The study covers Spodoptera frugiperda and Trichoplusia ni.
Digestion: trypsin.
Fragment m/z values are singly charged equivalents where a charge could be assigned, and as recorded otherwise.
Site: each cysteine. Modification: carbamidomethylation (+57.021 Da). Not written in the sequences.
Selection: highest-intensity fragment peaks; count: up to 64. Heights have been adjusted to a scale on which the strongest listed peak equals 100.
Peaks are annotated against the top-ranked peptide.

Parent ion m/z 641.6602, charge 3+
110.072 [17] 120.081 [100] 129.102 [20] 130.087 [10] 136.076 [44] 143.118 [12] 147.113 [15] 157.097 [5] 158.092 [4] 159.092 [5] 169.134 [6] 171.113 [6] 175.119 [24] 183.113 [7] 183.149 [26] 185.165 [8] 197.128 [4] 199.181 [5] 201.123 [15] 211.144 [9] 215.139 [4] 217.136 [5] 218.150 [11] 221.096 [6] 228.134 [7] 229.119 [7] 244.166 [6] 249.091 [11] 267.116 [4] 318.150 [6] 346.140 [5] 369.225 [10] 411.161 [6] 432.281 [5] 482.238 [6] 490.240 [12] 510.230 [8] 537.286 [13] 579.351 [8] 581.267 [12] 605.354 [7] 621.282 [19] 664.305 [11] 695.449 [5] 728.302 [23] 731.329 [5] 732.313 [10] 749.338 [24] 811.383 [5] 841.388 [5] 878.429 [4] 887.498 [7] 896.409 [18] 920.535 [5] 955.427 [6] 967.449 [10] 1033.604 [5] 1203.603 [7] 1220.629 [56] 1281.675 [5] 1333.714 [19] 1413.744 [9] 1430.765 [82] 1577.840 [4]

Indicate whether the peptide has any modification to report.
Yes, it bears cyclisation to pyroglutamate on the N-terminus.

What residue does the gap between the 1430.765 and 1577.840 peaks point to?
It works out to 147.075, which fits phenylalanine (F) (residue mass 147.068).

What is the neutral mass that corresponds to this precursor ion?
Multiplying (m/z − 1.00728) by 3 gives a neutral mass of 1921.959 Da.

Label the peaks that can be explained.
* 175.119 = y1
* 369.225 = y3
* 887.498 = y7
* 537.286 = y9++
* 1220.629 = y10
* 1333.714 = y11
* 1430.765 = y12
* 1577.840 = y13
* 346.140 = b3
* 158.092 = y1-NH3
* 605.354 = y5-NH3
* 1203.603 = y10-NH3
* 1413.744 = y12-NH3
* 183.149 = PI-CO internal
* 211.144 = PI internal
* 110.072 = imm H
* 120.081 = imm F
* 136.076 = imm Y

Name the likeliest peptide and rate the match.
- [-17.0265]-QAYFPIFGEQHPRPPR 99%

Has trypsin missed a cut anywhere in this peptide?
No missed cleavages.

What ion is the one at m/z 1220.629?
m/z 1220.629, ion y10, the last 10 residues (FGEQHPRPPR), charge 1+.